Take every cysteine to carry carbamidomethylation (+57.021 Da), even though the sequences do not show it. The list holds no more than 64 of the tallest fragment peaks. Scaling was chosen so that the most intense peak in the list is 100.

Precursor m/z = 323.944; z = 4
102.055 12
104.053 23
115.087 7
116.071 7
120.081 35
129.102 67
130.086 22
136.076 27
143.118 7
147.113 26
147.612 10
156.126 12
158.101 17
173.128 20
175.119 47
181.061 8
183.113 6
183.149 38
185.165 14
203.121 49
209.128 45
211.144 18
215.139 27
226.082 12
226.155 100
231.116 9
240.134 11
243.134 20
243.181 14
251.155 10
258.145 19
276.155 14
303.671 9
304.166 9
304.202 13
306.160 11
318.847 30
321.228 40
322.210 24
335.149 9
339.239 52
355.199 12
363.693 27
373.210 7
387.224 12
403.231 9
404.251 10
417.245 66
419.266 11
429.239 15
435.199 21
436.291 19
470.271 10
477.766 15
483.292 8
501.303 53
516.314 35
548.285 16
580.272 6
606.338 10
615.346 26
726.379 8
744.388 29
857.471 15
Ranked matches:
* KPIPLENPKEK (prob. 99%)
Modifications: none; Chemical formula: C59H101N15O17; Theoretical neutral mass: 1291.7500 Da; Matched intensity: 59%; Backbone bonds with an ion: 9 of 10; From protein: Nucleolar complex protein 3 homolog (NOC3L, Q8WTT2); Position in protein: 60-70
Identified fragments:
147.113 y(1)
276.155 y(2)
404.251 y(3)
501.303 y(4)
251.155 y(4)(2+)
615.346 y(5)
744.388 y(6)
857.471 y(7)
429.239 y(7)(2+)
477.766 y(8)(2+)
318.847 y(8)(3+)
226.155 b(2)
339.239 b(3)
436.291 b(4)
129.102 y(1)-H2O
130.086 y(1)-NH3
258.145 y(2)-H2O
387.224 y(3)-NH3
483.292 y(4)-H2O
726.379 y(6)-H2O
363.693 y(6)-H2O(2+)
209.128 b(2)-NH3
321.228 b(3)-H2O
322.210 b(3)-NH3
419.266 b(4)-NH3
183.149 int(PI-CO)
211.144 int(PI)
215.139 int(LE-CO)
243.134 int(LE)
355.199 int(PKE)
102.055 E immonium

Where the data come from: Species of origin: Homo sapiens. Experimental condition: material: cell line; strain: PEO1. Cleaved with trypsin. Fragmentation method: HCD.